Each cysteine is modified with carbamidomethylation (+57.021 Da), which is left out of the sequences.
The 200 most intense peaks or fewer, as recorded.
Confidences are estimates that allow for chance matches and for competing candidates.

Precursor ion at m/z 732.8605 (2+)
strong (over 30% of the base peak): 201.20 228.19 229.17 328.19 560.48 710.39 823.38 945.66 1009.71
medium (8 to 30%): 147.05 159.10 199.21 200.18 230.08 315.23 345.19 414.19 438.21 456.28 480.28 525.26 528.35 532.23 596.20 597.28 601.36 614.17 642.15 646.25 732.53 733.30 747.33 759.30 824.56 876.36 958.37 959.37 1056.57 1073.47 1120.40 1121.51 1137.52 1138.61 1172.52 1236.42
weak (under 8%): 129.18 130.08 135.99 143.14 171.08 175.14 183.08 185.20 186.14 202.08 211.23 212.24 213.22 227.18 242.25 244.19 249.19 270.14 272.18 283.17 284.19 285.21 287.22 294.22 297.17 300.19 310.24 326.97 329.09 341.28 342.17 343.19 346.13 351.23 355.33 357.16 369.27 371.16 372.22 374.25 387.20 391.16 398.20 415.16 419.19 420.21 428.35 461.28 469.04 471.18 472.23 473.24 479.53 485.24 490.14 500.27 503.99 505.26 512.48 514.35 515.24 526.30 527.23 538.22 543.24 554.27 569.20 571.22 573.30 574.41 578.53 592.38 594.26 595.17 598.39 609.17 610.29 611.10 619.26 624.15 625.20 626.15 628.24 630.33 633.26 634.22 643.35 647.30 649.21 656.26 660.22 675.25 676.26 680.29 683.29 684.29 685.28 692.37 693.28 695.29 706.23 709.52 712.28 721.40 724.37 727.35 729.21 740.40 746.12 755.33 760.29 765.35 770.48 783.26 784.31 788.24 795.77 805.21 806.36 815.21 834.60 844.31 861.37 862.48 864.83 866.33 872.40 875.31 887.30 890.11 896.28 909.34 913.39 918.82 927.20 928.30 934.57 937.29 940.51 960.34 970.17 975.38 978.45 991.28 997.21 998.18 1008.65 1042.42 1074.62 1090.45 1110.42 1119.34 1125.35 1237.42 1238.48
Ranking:
* DIVQWLNASSGM[+15.9949]K (prob. 99%)
Theoretical neutral mass: 1463.7079 Da; Precursor error: -1.0 ppm; Matched intensity: 30%; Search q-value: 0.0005; Protein: Rapamycin-insensitive companion of mTOR (RICTOR, Q6R327); Taxon: Homo sapiens
Labelled peaks: y1 = 147.05, immonium W = 159.10, a2 = 201.20, b2 = 229.17, y2 = 294.22, a3 = 300.19, b3 = 328.19, y3 = 351.23, y4 or b4-H2O = 438.21, b4 = 456.28, y5 = 525.26, y5 iso1 = 526.30, y10-H2O++ = 560.48, y6 = 596.20, y6 iso1 = 597.28, y7 = 710.39, b6 = 755.33, y8 = 823.38, y8 iso1 = 824.56, b8 = 940.51, y10 = 1137.52, y10 iso1 = 1138.61

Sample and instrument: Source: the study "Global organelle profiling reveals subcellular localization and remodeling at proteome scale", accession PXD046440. Organisms in this study: Homo sapiens and Human coronavirus OC43. Sample conditions: strain: HEK293; material: cells. The peptides come from proteins digested with trypsin. Instrument used: Orbitrap Fusion Lumos. Fragmentation used: HCD. Fragments were measured at unit resolution, so match them within 0.5 m/z.